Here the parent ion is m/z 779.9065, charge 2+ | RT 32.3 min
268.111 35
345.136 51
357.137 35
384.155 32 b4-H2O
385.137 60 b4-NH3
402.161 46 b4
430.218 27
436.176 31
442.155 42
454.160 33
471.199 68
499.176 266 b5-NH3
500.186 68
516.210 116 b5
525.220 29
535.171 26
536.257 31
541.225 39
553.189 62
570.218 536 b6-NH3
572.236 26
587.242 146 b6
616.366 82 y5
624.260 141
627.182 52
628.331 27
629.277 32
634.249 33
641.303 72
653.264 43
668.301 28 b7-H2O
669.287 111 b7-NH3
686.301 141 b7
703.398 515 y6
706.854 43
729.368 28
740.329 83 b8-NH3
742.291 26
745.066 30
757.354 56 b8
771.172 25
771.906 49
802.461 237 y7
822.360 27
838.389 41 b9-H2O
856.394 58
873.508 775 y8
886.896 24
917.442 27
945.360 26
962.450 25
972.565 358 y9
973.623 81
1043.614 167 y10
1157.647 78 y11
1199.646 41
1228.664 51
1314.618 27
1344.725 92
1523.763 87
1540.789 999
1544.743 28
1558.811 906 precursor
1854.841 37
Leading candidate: QSDANAVAVSEQLVK [firm, 99%]
PTMs: none; Chemical formula: C65H111N19O25; Precursor mass error: -0.9 ppm; Cleavages seen: 7 of 14; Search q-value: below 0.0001; From protein: Acriflavin resistance protein (Fjoh_1268, A5FKH7); Protein positions: 286-300; Organism: Flavobacterium johnsoniae; Precursor neutral mass: 1557.798 Da; Order not fixed by the main ion series: Q1-A4, E11-K15

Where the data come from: Organism of origin: Flavobacterium johnsoniae. The protein sample was treated with trypsin for digestion. The experiment used timsTOF Pro as its mass spectrometer.